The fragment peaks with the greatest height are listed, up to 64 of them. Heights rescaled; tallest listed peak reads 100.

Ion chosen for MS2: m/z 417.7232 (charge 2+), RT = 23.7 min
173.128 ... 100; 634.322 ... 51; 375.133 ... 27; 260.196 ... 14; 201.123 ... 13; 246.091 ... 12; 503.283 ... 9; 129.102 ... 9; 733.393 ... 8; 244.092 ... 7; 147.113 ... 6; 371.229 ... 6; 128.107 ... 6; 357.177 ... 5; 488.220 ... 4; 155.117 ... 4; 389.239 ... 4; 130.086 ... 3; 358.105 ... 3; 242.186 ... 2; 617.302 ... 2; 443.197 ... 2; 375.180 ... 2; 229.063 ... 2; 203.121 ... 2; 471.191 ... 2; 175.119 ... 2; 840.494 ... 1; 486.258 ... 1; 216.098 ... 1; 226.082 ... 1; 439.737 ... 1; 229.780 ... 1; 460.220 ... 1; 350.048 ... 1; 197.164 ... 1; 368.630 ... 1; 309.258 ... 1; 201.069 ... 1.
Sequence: TVMNELK
Confidence: confident
Other possibilities: none in contention
PTMs: none | Chemical formula: C35H63N9O12S | Theoretical neutral mass: 833.4317 Da | Cleavages seen: 6 of 6 | Neutral mass: 833.432 Da | Order not fixed by the main ion series: none
Fragment matches:
173.128 ... 100 a2; 634.322 ... 51 y5; 375.133 ... 27 int MNE; 260.196 ... 14 y2; 201.123 ... 13 b2; 246.091 ... 12 int MN; 503.283 ... 9 y4; 129.102 ... 9 y1-H2O; 733.393 ... 8 y6; 244.092 ... 7 int NE; 147.113 ... 6 y1; 371.229 ... 6 y3-H2O; 128.107 ... 6 none; 357.177 ... 5 int NEL; 488.220 ... 4 int MNEL; 155.117 ... 4 none; 389.239 ... 4 y3; 130.086 ... 3 y1-NH3; 358.105 ... 3 none; 242.186 ... 2 y2-H2O; 617.302 ... 2 y5-NH3; 443.197 ... 2 none; 375.180 ... 2 none; 229.063 ... 2 none; 203.121 ... 2 none; 471.191 ... 2 none; 175.119 ... 2 none; 840.494 ... 1 none; 486.258 ... 1 y4-NH3; 216.098 ... 1 int NE-CO; 226.082 ... 1 int NE-H2O; 439.737 ... 1 none; 229.780 ... 1 none; 460.220 ... 1 none; 350.048 ... 1 none; 197.164 ... 1 none; 368.630 ... 1 none; 309.258 ... 1 none; 201.069 ... 1 none.

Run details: Enzyme: trypsin. Which instrument and fragmentation? Q Exactive HF and HCD.